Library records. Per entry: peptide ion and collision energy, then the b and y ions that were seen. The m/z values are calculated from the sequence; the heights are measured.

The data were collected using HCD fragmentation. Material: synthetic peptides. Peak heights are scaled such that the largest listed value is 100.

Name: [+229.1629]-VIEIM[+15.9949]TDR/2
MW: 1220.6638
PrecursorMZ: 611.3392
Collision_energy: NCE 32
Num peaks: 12
175.12 100 y1
290.15 12 y2
329.24 39 b1
391.19 4 y3
442.32 20 b2
571.37 63 b3
651.31 4 y5
684.45 38 b4
780.36 3 y6
831.48 10 b5
893.44 13 y7
1047.56 16 b7

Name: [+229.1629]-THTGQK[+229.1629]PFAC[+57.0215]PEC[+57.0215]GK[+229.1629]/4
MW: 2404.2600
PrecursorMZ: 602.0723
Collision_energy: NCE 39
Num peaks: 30
234.64 5 b2²⁺
285.17 8 b3²⁺
297.17 9 y3²⁺
313.68 6 b4²⁺
331.22 13 b1
371.23 64 b6³⁺
376.28 20 y1
377.71 17 b5²⁺
403.58 13 b7³⁺
410.22 26 y5²⁺
433.30 84 y2
452.60 29 b8³⁺
468.28 20 b2
476.28 23 b9³⁺
490.23 3 y6²⁺
529.62 4 b10³⁺
556.33 100 b6²⁺
569.32 6 b3
593.33 99 y3
604.86 4 b7²⁺
626.35 5 b4
678.40 25 b8²⁺
713.91 29 b9²⁺
722.37 23 y4
754.40 5 b5
793.93 12 b10²⁺
819.42 36 y5
906.98 2 b12²⁺
979.45 2 y6
1111.66 1 b6

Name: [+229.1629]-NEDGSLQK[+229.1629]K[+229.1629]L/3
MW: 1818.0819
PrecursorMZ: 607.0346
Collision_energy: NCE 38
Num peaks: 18
344.21 16 b1
423.81 8 y3²⁺
473.26 15 b2
487.84 10 y4²⁺
489.36 15 y2
544.38 7 y5²⁺
587.90 6 y6²⁺
588.28 70 b3
616.41 100 y7²⁺
645.30 4 b4
665.87 11 b8²⁺
673.92 19 y8²⁺
732.34 13 b5
738.45 18 y9²⁺
845.42 6 b6
846.62 4 y3
973.48 4 b7
974.68 4 y4

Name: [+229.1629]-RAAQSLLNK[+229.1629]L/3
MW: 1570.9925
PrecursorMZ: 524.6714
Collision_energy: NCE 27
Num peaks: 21
132.10 4 y1
193.64 3 b1²⁺
229.16 4 b2²⁺
264.68 4 b3²⁺
302.21 3 y3²⁺
328.71 11 b4²⁺
358.75 7 y4²⁺
372.22 22 b5²⁺
428.76 79 b6²⁺
485.31 100 b7²⁺
489.36 23 y2
528.35 4 b3
542.33 36 b8²⁺
603.40 67 y3
656.40 4 b4
716.49 29 y4
743.44 3 b5
829.57 4 y5
856.52 8 b6
916.60 4 y6
969.60 3 b7

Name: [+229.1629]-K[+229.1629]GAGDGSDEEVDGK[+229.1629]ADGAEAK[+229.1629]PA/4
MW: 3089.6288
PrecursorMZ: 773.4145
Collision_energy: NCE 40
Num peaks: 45
187.11 30 y2
294.22 4 b1²⁺
322.73 5 b2²⁺
358.25 7 b3²⁺
386.76 4 b4²⁺
444.27 100 b5²⁺
472.78 8 b6²⁺
516.30 6 b7²⁺
544.37 11 y3
573.81 60 b8²⁺
587.43 5 b1
615.40 17 y4
638.33 25 b9²⁺
678.36 11 b14³⁺
702.04 5 b15³⁺
702.85 41 b10²⁺
708.42 3 y10²⁺
715.49 4 b3
716.37 9 y17³⁺
736.93 50 y11²⁺
740.38 27 b16³⁺
744.45 7 y5
752.39 10 b11²⁺
759.39 6 b17³⁺
783.07 6 b18³⁺
794.44 9 y12²⁺
809.90 31 b12²⁺
826.09 9 b19³⁺
838.41 3 b13²⁺
843.97 7 y13²⁺
849.76 3 b20³⁺
872.50 32 y7
887.54 17 b5
908.50 5 y14²⁺
987.53 11 y8
1017.04 3 b14²⁺
1030.53 2 y16²⁺
1058.57 10 y9
1102.56 6 y18²⁺
1110.07 4 b16²⁺
1146.62 9 b8
1238.62 4 b19²⁺
1275.66 2 b9
1404.70 5 b10
1618.80 4 b12

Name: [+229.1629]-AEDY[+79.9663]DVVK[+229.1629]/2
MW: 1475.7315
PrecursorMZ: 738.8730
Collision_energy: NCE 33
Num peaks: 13
301.21 28 b1
376.28 100 y1
430.25 26 b2
475.34 25 y2
545.28 57 b3
574.41 66 y3
788.31 8 b4
903.33 57 b5
932.47 31 y5
1002.40 27 b6
1047.50 15 y6
1101.47 36 b7
1176.54 6 y7

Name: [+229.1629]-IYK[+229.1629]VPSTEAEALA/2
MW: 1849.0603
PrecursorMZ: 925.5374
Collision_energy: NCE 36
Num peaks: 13
203.14 4 y2
343.25 11 b1
506.32 5 b2
573.87 9 b6²⁺
624.39 10 b7²⁺
688.91 50 b8²⁺
724.43 41 b9²⁺
788.95 100 b10²⁺
824.47 49 b11²⁺
863.58 13 b3
881.01 4 b12²⁺
962.64 12 b4
1376.82 1 b8

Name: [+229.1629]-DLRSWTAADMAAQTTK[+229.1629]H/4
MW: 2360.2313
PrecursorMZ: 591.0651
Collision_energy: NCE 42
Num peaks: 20
156.08 40 y1
257.17 2 y2²⁺
307.69 4 y3²⁺
345.20 11 b1
351.21 1 b4²⁺
358.22 2 y4²⁺
444.25 1 b5²⁺
458.28 1 b2
494.77 3 b6²⁺
513.33 9 y2
530.29 6 b7²⁺
565.81 8 b8²⁺
614.38 7 y3
623.32 100 b9²⁺
688.85 17 b10²⁺
715.43 6 y4
724.36 11 b11²⁺
759.88 3 b12²⁺
843.49 1 y5
1245.64 3 b9

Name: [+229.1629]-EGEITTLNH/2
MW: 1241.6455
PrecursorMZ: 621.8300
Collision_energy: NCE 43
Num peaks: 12
156.08 64 y1
270.12 10 y2
359.21 13 b1
383.20 1 y3
416.23 11 b2
484.25 1 y4
545.28 100 b3
658.36 34 b4
759.41 25 b5
860.46 13 b6
973.54 2 b7
1087.58 1 b8